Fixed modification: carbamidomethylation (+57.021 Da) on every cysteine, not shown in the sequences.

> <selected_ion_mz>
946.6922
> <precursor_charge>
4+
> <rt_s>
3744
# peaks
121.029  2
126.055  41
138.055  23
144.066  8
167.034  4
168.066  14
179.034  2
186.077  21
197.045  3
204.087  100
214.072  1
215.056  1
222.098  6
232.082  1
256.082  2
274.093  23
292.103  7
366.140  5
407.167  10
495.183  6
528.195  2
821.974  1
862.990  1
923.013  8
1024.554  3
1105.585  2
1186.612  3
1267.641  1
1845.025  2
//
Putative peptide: not identified

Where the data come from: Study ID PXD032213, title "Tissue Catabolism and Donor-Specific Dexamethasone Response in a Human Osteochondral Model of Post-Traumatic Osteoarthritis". Species sampled: Homo sapiens. Sample details: material: articular cartilage; clinical group: normal (Collins grade 0-1); treatment: no treatment; time: 21 days culture; medium: low-glucose phenol red-free DMEM. The proteins underwent trypsin digestion. Peptides were fragmented with HCD and the spectra were recorded on Q Exactive HF-X.